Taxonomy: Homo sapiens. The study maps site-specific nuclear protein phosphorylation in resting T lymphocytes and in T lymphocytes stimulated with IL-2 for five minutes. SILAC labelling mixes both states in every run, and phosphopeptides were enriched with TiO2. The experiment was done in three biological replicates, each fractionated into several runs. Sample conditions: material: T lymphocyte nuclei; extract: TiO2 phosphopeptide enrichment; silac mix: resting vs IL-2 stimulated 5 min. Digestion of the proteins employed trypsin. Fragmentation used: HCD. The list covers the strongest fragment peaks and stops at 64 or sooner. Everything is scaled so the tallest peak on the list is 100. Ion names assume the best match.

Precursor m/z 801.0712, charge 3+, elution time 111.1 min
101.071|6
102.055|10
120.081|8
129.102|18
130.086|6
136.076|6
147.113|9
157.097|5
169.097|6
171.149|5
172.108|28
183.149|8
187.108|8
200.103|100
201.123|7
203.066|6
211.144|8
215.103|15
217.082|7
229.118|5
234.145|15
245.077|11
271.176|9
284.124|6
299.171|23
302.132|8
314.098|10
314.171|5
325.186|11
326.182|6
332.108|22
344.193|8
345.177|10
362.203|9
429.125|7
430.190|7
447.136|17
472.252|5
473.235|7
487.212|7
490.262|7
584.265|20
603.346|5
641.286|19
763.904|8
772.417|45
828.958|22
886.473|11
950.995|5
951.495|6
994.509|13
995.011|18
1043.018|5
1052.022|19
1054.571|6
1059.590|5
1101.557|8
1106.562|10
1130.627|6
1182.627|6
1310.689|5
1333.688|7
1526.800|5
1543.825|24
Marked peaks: y_1 +K = 147.113, y_2 +S = 234.145, y_3 +Q = 362.203, y_4 +Q = 490.262, y_5 +L = 603.346, y_9 = 1106.562, y_11 +NI = 1333.688, y_13 +PL = 1543.825, y_13^2+ = 772.417, y_14^2+ +L = 828.958, y_15^2+ +D = 886.473, y_16^2+ +E = 950.995, y_17^2+ +S = 994.509, y_18^2+ +D = 1052.022, y_19^2+ +V = 1101.557, b_2 +(+43.01)-GV = 200.103, b_3 +V = 299.171, y_1-H2O = 129.102, y_1-NH3 = 130.086, y_3-H2O = 344.193, y_3-NH3 = 345.177, y_4-H2O = 472.252, y_4-NH3 = 473.235, y_13-NH3 = 1526.800, y_13-NH3^2+ = 763.904, y_18-H2O^2+ = 1043.018, a_2 = 172.108, a_3 = 271.176, internal LP-CO = 183.149, internal VD-CO = 187.108, internal IS = 201.123, internal DS = 203.066, internal LP = 211.144, internal VD = 215.103, internal SE = 217.082, internal DL = 229.118, internal ED = 245.077, internal VDS-H2O = 284.124, internal VDS = 302.132, internal DSE-H2O = 314.098, internal VVD = 314.171, internal PLN = 325.186, internal DSE = 332.108, internal DSED = 447.136, immonium Q = 101.071, immonium E = 102.055, y_16^2+ 13C = 951.495, y_17^2+ 13C = 995.011
Sequence: (+43.01)-GVVDSEDLPLNISREMLQQSK (prob. 99%)
Mods: carbamylation on the N-terminus | Calculated mass: 2400.1955 Da | Matched intensity: 84% | Bond coverage: 14 of 20 | Observed mass: 2400.192 Da | Stretches of unproven order: G1-V2, P9-L10, N11-I12, S13-M16